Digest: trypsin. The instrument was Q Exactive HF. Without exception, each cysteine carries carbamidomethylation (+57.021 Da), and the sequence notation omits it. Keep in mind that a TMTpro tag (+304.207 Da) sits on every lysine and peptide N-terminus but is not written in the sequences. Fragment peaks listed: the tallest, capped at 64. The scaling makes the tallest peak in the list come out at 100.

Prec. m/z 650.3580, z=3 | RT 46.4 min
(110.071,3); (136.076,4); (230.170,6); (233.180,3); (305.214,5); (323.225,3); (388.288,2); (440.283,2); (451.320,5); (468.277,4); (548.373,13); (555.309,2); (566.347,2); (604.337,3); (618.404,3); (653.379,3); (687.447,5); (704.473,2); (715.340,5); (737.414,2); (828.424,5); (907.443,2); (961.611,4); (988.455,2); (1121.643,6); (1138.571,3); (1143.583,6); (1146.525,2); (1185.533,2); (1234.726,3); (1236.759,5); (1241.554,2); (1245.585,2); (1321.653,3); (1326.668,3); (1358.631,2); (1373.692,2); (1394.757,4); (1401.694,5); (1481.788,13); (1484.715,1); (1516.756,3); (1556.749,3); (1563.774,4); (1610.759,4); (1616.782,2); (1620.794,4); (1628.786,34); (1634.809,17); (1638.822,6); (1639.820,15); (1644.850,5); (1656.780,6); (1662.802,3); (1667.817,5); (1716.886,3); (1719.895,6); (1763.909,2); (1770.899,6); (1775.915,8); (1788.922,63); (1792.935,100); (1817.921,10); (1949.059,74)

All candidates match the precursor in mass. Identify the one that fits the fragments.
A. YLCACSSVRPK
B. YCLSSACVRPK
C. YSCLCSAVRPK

Option C, YSCLCSAVRPK.

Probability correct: 0.99
Interpreted peaks:
136.08 → imm(Y)
305.21 → intact tag
440.28 → a1
451.32 → y1
468.28 → b1
548.37 → y2
555.31 → b2
687.45 → y3-NH3
704.47 → y3
715.34 → b3
828.42 → b4
961.61 → y6
988.46 → b5
1121.64 → y7
1146.53 → b7
1234.73 → y8
1245.59 → b8
1373.69 → a9
1394.76 → y9
1401.69 → b9
1481.79 → y10
1949.06 → p